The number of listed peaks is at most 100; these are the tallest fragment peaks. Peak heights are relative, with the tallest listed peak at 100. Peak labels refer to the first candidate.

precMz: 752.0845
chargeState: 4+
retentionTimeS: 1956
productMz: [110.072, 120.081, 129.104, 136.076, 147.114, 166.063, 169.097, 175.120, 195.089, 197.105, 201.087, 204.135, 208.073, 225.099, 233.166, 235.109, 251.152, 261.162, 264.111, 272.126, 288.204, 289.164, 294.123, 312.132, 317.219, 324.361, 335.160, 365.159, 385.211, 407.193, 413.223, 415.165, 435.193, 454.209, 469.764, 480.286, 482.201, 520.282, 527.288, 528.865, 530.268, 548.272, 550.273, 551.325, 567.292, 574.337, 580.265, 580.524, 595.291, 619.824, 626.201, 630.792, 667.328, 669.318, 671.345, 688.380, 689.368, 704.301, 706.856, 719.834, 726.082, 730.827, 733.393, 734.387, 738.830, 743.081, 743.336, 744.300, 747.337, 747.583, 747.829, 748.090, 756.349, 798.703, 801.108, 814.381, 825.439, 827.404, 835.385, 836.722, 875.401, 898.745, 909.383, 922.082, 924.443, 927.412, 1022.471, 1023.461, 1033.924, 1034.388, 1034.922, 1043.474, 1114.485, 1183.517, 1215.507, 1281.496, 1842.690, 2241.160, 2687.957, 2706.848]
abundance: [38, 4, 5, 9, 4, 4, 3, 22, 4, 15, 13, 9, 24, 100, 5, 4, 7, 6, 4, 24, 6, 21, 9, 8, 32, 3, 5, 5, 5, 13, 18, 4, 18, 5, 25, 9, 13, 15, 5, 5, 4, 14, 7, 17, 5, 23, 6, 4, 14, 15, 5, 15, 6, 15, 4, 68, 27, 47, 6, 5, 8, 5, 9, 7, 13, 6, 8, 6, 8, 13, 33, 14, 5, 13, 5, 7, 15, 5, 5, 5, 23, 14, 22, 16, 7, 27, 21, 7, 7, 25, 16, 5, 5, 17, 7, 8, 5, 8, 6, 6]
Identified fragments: y(1) +R (175.120) | y(2) +L (288.204) | y(5) +ATN (574.337) | y(6) +N (688.380) | y(7) +H (825.439) | y(7)++ (413.223) | y(8)++ +L (469.764) | y(9)++ +D (527.288) | y(12)++ +GGA (619.824) | y(22)+++ (836.722) | y(25)+++ +SAN (927.412) | b(2) +SH (225.099) | b(3) +S (312.132) | b(12)++ (704.301) | b(19)++ (1033.924) | y(6)-NH3 (671.345) | b(3)-H2O (294.123) | b(4)-H2O (365.159) | a(2) (197.105) | precursor-H2O++++ (747.337) | precursor-NH3++++ (747.583) | Imm-H (110.072) | Imm-F (120.081) | precursor-NH3++++ M+1 (747.829)
First choice: SHSANDSEEFFREDDGGADLHNATNLR selected as M+1 [strong]
Share of listed intensity explained: 41%
Cleavages seen: 12 of 26
Source protein: Uncharacterized protein KIAA0930 (KIAA0930, Q6ICG6)
Taxon: Homo sapiens
Measured neutral mass: 3004.309 Da (M+1 peak)
Order taken from the database: S1-H2, A4-N5, D6-R12, E13-D15, G16-A18, A23-N25

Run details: Taxonomy: Homo sapiens. The peptides result from digestion with trypsin. The peptide ions were fragmented by HCD.